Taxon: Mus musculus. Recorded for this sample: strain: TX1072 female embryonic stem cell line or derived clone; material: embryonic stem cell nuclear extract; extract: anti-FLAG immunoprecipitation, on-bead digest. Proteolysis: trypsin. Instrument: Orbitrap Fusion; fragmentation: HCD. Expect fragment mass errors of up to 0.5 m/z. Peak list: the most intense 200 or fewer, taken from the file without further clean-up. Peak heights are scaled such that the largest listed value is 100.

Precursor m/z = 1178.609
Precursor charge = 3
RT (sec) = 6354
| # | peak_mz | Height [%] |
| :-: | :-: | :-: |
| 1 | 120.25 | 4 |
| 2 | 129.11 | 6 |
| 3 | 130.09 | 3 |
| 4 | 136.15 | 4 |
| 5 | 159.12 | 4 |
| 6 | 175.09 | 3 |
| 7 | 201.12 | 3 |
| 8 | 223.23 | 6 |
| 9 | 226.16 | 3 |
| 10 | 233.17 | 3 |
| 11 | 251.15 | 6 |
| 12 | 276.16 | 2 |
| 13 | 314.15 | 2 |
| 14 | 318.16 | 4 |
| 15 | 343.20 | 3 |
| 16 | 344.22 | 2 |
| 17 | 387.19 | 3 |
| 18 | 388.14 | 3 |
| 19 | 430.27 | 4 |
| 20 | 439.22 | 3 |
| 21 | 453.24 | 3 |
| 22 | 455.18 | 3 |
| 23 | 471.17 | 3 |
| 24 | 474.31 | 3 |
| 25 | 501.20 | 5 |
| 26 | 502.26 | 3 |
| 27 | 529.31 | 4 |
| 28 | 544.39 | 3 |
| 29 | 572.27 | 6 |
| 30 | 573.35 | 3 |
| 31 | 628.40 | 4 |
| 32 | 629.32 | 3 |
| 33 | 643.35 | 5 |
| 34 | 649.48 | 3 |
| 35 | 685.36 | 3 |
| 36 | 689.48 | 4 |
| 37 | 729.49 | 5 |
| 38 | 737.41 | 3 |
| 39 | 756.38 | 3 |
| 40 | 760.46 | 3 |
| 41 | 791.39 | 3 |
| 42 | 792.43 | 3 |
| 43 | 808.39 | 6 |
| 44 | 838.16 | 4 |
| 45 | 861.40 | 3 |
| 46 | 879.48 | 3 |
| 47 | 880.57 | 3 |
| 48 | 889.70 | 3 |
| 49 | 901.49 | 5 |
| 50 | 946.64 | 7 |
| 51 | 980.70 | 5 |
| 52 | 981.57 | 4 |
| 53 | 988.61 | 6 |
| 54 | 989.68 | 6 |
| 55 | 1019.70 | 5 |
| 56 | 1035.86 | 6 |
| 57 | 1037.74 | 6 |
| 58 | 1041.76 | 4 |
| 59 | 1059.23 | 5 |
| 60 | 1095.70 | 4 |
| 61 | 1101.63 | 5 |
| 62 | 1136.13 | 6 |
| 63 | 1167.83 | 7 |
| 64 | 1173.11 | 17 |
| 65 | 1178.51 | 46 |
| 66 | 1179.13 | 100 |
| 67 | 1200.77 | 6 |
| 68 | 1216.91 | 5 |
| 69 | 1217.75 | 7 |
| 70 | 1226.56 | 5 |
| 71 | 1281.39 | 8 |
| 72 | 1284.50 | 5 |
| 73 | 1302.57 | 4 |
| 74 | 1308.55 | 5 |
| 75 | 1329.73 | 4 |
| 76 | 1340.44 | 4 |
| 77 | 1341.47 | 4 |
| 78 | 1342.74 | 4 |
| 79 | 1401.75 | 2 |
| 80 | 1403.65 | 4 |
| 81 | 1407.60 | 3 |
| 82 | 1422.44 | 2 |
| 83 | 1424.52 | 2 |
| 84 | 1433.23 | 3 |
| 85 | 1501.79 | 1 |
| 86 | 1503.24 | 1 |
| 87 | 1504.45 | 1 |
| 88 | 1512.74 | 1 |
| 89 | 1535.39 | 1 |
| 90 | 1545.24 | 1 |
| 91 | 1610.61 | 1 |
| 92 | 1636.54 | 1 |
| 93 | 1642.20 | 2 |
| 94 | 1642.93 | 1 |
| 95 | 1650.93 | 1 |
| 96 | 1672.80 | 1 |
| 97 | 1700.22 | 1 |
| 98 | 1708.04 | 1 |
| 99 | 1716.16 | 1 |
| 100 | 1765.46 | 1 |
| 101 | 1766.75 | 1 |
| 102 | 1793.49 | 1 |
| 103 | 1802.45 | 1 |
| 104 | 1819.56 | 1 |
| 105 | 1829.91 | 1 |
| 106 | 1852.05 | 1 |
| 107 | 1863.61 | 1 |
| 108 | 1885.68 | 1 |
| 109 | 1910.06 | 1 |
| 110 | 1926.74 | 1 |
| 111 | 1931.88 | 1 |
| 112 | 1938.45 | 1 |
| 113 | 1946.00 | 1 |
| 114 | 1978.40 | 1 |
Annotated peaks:
- 129.11: y1-18
- 136.15: Y immonium
- 223.23: a2
- 233.17: b2-18
- 251.15: b2
- 276.16: y2
- 453.24: b4
- 529.31: y4
- 901.49: y8
- 946.64: b16(2+)
- 988.61: y9
- 1037.74: b18-18(2+)
- 1101.63: y10
- 1167.83: b20(2+)
- 1173.11: precursor-18(3+)
- 1200.77: y11
- 1281.39: y23(2+)
- 1329.73: y12
- 1503.24: b27(2+)
- 1642.20: y29(2+)
- 1642.93: y15
Best candidate: HISDLYEDLRDGHNLISLLEVLSGDSLPREK 0.99
Modifications: none
Formula: C154H249N43O52
Share of listed intensity explained: 21%
Cleavages seen: 11 of 30
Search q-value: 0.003
Protein match: Plectin (Plec, Q9QXS1)
Protein positions: 210-240
Species: Mus musculus
Order not shown by the fragments: H1-I2, S3-D4, L5-D8, L9-I16, S17-L19, G24-L27, P28-R29, E30-K31